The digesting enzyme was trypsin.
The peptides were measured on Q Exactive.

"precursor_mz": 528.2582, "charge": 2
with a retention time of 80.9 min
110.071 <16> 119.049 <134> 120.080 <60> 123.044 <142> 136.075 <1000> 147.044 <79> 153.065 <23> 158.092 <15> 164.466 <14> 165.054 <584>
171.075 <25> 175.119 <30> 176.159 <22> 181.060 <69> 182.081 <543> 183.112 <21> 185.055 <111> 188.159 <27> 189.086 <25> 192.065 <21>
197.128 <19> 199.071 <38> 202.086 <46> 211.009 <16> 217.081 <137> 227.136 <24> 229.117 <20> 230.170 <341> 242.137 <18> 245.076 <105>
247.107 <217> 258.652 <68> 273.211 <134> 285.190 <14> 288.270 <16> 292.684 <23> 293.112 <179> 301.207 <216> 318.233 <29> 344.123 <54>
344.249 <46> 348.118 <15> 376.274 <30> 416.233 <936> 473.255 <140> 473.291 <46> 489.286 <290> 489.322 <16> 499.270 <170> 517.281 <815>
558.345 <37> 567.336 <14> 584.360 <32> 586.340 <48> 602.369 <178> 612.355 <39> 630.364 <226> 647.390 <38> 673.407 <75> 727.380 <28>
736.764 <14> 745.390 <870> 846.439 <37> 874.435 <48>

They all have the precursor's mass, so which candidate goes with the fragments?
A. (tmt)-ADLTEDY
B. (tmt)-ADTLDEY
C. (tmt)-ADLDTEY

B, i.e. (tmt)-ADTLDEY. A count of matched b and y ions gives 5 for A, 7 for B and 5 for C.

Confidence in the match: 99%
Fragment ions: {"182.081": "y_1+", "301.207": "b_1+", "416.233": "b_2+", "517.281": "b_3+", "630.364": "b_4+", "745.390": "b_5+", "874.435": "b_6+", "293.112": "y_2-H2O+", "499.270": "b_3-H2O+", "612.355": "b_4-H2O+", "727.380": "b_5-H2O+", "273.211": "a_1+", "489.286": "a_3+", "602.369": "a_4+", "846.439": "a_6+", "189.086": "DT-CO internal", "199.071": "DT-H2O internal", "217.081": "DT internal", "229.117": "LD internal", "245.076": "DE internal", "136.075": "imm. Y", "230.170": "cleaved tag"}